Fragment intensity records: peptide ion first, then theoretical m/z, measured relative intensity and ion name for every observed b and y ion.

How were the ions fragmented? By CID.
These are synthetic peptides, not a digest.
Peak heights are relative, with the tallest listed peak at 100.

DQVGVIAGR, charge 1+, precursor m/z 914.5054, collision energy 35
[
572.352/2 <y6>
671.420/2 <y7>
683.372/2 <b7>
799.478/100 <y8>
]

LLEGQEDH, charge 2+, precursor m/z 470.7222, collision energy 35
[
156.077/1 <y1>
227.175/33 <b2>
271.104/2 <y2>
356.218/9 <b3>
357.638/5 <y6^2>
400.146/4 <y3>
413.239/2 <b4>
414.180/6 <y7^2>
528.205/2 <y4>
541.298/2 <b5>
585.226/29 <y5>
714.269/100 <y6>
785.368/2 <b7>
827.353/5 <y7>
]

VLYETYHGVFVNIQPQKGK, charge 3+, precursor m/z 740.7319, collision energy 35
[
213.160/1 <b2>
332.229/1 <y3>
376.223/2 <b3>
456.767/2 <y8^2>
505.266/1 <b4>
506.301/3 <y9^2>
557.341/17 <y5>
579.835/3 <y10^2>
605.301/3 <b10^2>
606.313/2 <b5>
654.835/1 <b11^2>
657.880/5 <y12^2>
685.399/4 <y6>
711.856/3 <b12^2>
726.410/13 <y13^2>
768.398/4 <b13^2>
769.377/2 <b6>
798.483/4 <y7>
807.941/13 <y14^2>
832.428/1 <b14^2>
858.465/23 <y15^2>
906.436/3 <b7>
912.526/5 <y8>
922.986/27 <y16^2>
1004.518/100 <y17^2>
1011.595/2 <y9>
1037.542/2 <b18^2>
1061.060/5 <y18^2>
1062.526/7 <b9>
1158.663/1 <y10>
1209.594/3 <b10>
1308.662/2 <b11>
1422.705/2 <b12>
]

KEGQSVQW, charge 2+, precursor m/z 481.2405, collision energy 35
[
205.097/46 <y1>
258.145/2 <b2>
315.166/18 <b3>
333.156/23 <y2>
379.196/5 <b7^2>
432.224/7 <y3>
443.225/13 <b4>
519.256/9 <y4>
530.257/4 <b5>
629.325/45 <b6>
704.336/4 <y6>
757.384/100 <b7>
]

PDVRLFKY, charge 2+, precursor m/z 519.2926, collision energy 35
[
182.081/7 <y1>
213.087/13 <b2>
310.176/6 <y2>
312.155/2 <b3>
413.253/84 <y6^2>
428.756/100 <b7^2>
457.245/2 <y3>
468.257/3 <b4>
470.766/1 <y7^2>
570.329/1 <y4>
581.341/5 <b5>
726.430/2 <y5>
728.409/22 <b6>
825.498/13 <y6>
856.504/9 <b7>
940.525/2 <y7>
]